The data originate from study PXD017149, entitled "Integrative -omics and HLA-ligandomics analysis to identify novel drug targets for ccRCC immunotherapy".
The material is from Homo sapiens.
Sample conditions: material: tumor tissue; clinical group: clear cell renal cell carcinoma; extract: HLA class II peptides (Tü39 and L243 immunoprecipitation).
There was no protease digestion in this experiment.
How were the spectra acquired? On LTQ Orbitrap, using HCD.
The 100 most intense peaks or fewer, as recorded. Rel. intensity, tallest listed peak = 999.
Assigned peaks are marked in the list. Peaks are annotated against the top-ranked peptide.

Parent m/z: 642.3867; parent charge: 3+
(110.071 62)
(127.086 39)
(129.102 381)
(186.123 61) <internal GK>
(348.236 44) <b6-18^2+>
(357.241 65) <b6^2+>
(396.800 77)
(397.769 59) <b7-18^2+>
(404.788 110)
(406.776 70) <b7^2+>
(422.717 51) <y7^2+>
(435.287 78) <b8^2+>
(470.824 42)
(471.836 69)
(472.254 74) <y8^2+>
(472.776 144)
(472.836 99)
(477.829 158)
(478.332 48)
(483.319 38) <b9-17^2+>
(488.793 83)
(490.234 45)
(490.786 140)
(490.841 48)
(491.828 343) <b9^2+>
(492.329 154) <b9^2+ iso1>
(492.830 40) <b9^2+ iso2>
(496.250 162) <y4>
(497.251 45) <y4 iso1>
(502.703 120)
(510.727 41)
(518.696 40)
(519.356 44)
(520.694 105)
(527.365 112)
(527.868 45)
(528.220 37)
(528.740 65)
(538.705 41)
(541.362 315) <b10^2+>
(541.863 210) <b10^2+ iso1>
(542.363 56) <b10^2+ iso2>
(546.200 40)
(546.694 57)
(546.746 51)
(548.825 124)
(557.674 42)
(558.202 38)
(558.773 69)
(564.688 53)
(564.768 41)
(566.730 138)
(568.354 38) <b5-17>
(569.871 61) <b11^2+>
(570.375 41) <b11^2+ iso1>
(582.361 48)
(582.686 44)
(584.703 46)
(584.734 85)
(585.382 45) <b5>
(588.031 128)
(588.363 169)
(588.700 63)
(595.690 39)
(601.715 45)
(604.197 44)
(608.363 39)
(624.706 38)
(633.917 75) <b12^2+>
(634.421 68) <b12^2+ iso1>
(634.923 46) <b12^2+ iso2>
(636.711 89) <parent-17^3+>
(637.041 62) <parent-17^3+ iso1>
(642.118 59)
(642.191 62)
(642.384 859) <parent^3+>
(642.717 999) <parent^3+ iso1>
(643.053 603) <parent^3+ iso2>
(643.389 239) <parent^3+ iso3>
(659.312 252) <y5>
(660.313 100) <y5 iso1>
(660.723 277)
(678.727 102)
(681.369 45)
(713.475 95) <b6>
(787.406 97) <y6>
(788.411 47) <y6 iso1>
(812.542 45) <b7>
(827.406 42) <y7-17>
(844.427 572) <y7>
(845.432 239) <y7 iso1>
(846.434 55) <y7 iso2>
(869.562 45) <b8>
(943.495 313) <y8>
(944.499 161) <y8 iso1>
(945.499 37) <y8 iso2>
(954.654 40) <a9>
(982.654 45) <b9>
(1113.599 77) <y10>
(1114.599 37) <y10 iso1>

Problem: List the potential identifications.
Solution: AKRTKKVGIVGKYGTRY
Chance of being right: 0.99
Runners-up: n/a

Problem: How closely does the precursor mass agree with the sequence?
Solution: The calculated value is m/z 642.3863, and the resulting error is +0.6 ppm.

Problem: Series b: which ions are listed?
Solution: b5, b6, b7, b8, b9, b10, b11 and b12.